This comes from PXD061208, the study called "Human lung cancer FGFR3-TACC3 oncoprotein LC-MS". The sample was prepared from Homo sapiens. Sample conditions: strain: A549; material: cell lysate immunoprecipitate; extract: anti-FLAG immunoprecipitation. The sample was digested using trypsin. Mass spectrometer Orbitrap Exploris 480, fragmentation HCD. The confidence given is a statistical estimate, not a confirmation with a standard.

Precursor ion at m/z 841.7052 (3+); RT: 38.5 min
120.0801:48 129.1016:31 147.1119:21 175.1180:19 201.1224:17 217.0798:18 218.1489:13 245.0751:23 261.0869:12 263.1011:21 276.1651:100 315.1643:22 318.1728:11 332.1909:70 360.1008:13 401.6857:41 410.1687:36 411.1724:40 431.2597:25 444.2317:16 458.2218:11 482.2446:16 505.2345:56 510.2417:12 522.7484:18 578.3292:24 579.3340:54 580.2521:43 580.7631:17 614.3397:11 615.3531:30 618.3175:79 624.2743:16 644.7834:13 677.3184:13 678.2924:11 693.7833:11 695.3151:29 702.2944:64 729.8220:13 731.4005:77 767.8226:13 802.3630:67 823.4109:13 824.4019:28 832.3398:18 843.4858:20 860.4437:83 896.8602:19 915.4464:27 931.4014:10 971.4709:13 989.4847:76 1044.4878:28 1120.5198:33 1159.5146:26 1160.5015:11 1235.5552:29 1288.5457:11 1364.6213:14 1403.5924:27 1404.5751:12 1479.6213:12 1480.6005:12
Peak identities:
175.1180 y1
217.0798 DT internal
245.0751 ED internal
261.0869 ME internal
276.1651 y2
360.1008 DED internal
401.6857 b7 2+
458.2218 b8 2+
505.2345 y4
522.7484 b9 2+
618.3175 y5
644.7834 b11 2+
693.7833 b12-NH3 2+
702.2944 b12 2+
731.4005 y6
767.8226 b13 2+
802.3630 b7
832.3398 b14 2+
860.4437 y7
896.8602 b15 2+
915.4464 b8
971.4709 y8-H2O
989.4847 y8
1044.4878 b9
1120.5198 y9
1159.5146 b10
1235.5552 y10
1288.5457 b11
1403.5924 b12
1479.6213 y12
Candidates, best first:
* KREEGSDIEDEDMEELLNDTR [high, 99%]
Molecular formula: C100H163N29O45S; Monoisotopic mass: 2522.1079 Da; Bond coverage: 13 of 20; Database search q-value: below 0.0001; Source protein: ATP-dependent RNA helicase DDX55 (DDX55, Q8NHQ9); Location: 539-559; Observed mass: 2522.094 Da